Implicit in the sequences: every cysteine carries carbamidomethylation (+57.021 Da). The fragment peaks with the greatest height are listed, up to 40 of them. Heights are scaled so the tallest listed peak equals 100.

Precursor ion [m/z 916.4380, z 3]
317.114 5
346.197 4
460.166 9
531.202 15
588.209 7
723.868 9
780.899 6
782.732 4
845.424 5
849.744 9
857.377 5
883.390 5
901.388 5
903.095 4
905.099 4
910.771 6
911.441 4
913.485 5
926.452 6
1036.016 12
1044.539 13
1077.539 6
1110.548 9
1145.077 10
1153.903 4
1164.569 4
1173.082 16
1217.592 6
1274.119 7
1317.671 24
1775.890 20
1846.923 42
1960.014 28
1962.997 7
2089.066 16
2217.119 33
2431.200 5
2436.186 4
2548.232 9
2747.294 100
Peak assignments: 1317.67 = y11 | 723.87 = y12++ +E | 1775.89 = y15 +SEI | 1846.92 = y16 +A | 1960.01 = y17 +L | 1044.54 = y18++ +Q | 2217.12 = y19 +E | 1173.08 = y21++ +GA | 1274.12 = y23++ +DS | 849.74 = y23+++ | 460.17 = b5 | 531.20 = b6 +A | 901.39 = b9 +EQL | 1036.02 = y18-NH3++ | 1164.57 = y21-NH3++ | 883.39 = b9-H2O | 910.77 = prec-NH3+++ | 2747.29 = prec
ID: AEDSGAEQLASEIEPSREESWVSIK, probable, 90%
PTMs: none | Calculated mass: 2746.2933 Da | Precursor error: -0.4 ppm | Bond coverage: 10 of 24 | Protein: A-kinase anchor protein 12 (Akap12, Q9WTQ5) | Taxon: Mus musculus | Precursor neutral mass: 2746.292 Da | Stretches of unproven order: A1-E2, D3-S4, S11-I13, P15-K25

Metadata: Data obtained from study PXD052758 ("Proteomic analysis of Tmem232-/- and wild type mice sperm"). Sample from Mus musculus. The sample: material: sperm from caudal epididymis; time: 8 weeks old; multiplexed genotypes: Tmem232 knockout and wild type. Protein digestion was performed with trypsin. The mass spectrometer was timsTOF Pro. Peaks come from MaxQuant's processed lists, in which most multiply charged fragments are given as 1+.